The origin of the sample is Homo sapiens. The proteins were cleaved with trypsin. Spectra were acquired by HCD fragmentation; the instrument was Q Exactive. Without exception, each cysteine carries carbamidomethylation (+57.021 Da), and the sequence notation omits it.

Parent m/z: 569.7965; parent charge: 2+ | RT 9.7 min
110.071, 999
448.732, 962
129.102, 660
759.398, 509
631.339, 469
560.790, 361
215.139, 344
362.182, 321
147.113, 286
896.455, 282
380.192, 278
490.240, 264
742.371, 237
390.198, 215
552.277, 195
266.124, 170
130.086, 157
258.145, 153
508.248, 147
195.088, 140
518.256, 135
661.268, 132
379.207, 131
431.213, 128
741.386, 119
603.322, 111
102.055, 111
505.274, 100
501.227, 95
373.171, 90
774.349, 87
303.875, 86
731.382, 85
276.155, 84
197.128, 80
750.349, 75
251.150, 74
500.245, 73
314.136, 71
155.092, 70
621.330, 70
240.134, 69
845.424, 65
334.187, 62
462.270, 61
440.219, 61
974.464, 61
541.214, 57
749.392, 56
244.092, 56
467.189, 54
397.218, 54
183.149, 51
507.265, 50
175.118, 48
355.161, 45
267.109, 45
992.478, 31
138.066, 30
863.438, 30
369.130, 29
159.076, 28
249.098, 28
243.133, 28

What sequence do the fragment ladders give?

Precursor m/z 569.7965, charge 2+, neutral mass 1137.578 Da.

y ladder from the C-terminus, baseline water + proton = 19.018:
y1 147.113: +128.095 = K
y2 276.155: +129.042 = E
y3 390.198: +114.043 = N
y4 518.256: +128.058 = Q
y5 631.339: +113.083 = L/I
y6 759.398: +128.059 = Q
y7 896.455: +137.057 = H
Last y ion to whole peptide (MH+): 242.13 = maybe E + L/I, or K + N; order not shown

b ladder, starting at 1.007 for a proton, read from the N-terminus:
b2 243.133: +242.126 = maybe E + L/I, or K + N; order not shown
b3 380.192: +137.059 = H
b4 508.248: +128.056 = Q
b5 621.330: +113.082 = L/I
b6 749.392: +128.062 = Q
b7 863.438: +114.046 = N
b8 992.478: +129.040 = E
From the end of the b ladder to the whole peptide (MH+, less water): 128.10 = K

Sequence with mass gaps: (242.126 Da)HQLQNEK. L is written for L/I.

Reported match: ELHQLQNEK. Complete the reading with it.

242.126 Da is EL, whose residues add up to 242.127.
Peptide mass: 1137.578 Da (calculated).

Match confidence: 0.99
Identified fragments: 102.055 a1, 110.071 immonium H, 129.102 y1-H2O, 130.086 y1-NH3, 147.113 y1, 215.139 a2, 243.133 b2, 244.092 int NE, 251.150 int LH, 258.145 y2-H2O, 266.124 int HQ, 276.155 y2, 362.182 b3-H2O, 373.171 y3-NH3, 379.207 int LHQ, 380.192 b3, 390.198 y3, 440.219 y7-NH3 2+, 448.732 y7 2+, 490.240 b4-H2O, 500.245 y4-H2O, 501.227 y4-NH3, 505.274 y8 2+, 507.265 int HQLQ, 508.248 b4, 518.256 y4, 560.790 precursor-H2O 2+, 603.322 b5-H2O, 621.330 b5, 631.339 y5, 731.382 b6-H2O, 741.386 y6-H2O, 742.371 y6-NH3, 749.392 b6, 759.398 y6, 845.424 b7-H2O, 863.438 b7, 896.455 y7, 974.464 b8-H2O, 992.478 b8